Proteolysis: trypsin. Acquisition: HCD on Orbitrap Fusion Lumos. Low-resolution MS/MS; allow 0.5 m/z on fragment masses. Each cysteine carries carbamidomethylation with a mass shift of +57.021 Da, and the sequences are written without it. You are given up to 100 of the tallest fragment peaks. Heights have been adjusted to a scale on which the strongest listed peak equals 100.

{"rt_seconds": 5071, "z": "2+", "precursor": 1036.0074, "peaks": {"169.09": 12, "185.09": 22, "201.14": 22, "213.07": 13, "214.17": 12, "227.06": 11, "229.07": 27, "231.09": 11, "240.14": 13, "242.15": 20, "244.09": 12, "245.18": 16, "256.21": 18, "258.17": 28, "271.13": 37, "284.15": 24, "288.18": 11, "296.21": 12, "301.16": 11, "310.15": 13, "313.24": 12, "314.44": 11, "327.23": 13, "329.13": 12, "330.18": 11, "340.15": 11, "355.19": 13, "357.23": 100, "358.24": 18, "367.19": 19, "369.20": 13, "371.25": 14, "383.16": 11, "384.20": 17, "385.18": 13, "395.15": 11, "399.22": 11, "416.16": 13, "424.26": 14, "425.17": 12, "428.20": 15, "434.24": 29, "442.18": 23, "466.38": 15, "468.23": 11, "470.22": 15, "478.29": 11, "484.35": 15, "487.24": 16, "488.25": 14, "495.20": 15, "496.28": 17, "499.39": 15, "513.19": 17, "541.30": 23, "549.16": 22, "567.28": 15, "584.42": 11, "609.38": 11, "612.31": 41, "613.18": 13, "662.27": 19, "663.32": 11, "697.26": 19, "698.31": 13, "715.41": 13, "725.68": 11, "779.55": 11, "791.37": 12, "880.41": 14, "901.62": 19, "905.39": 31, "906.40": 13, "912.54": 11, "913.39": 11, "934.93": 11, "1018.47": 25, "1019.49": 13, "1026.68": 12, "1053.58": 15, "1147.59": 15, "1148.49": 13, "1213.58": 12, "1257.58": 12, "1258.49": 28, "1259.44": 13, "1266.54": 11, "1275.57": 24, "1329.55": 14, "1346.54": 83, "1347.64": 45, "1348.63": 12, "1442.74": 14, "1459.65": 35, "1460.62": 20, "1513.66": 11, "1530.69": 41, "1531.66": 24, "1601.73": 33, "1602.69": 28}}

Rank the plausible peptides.
VEQIAAIAQELNELDYHD
Confidence: 0.99
Lower-ranked matches: none

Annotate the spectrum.
a2	201.14
b2	229.07
y2	271.13
a3	329.13
b3-NH3	340.15
b3	357.23
b3 M+1	358.24
y3-H2O	416.16
y3	434.24
a4	442.18
b4	470.22
b5	541.30
y4	549.16
a6	584.42
b6	612.31
b6 M+1	613.18
y5	662.27
y6	791.37
y7	905.39
y7 M+1	906.40
y8	1018.47
y8 M+1	1019.49
b10	1053.58
y9	1147.59
y9 M+1	1148.49
y10-H2O	1257.58
y10-NH3	1258.49
y10-NH3 M+1	1259.44
y10	1275.57
y11-NH3	1329.55
y11	1346.54
y11 M+1	1347.64
y12	1459.65
y12 M+1	1460.62
y13-NH3	1513.66
y13	1530.69
y13 M+1	1531.66
y14	1601.73
y14 M+1	1602.69

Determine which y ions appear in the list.
y2, y3, y4, y5, y6, y7, y8, y9, y10, y11, y12, y13 and y14.

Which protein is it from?
Alpha-actinin-2 (ACTN2, P35609), residues 458 to 475.

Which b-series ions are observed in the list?
b2, b3, b4, b5, b6 and b10.